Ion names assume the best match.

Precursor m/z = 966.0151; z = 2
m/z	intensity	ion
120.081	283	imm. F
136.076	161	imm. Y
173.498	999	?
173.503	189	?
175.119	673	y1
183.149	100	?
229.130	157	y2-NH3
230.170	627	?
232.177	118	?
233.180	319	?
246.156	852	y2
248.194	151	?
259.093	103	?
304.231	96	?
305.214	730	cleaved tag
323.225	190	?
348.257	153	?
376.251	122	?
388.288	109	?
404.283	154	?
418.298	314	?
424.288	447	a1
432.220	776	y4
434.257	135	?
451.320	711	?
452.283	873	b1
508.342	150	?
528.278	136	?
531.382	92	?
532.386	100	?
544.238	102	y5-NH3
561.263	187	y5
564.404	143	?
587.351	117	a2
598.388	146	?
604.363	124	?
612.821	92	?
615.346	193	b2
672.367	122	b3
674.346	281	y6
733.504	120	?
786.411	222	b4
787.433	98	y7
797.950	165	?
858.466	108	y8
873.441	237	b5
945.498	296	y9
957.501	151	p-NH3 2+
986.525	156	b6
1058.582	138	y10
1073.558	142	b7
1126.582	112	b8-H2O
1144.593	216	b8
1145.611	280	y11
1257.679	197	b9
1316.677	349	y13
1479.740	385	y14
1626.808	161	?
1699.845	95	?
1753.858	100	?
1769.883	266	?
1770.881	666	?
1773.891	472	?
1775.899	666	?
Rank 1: [TMTpro]-FYGNSLSAILEGEAR
Certainty: 99%
Other contenders: nothing close
Error: +1.8 ppm
Share of listed intensity explained: 52%
Bonds covered: 13 of 14
Measured neutral mass: 1930.016 Da
Stretches of unproven order: G12-E13

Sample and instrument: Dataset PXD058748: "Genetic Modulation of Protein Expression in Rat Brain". Sample species: Rattus norvegicus. Protein cleavage by trypsin. Data were collected with HCD fragmentation on Orbitrap Fusion.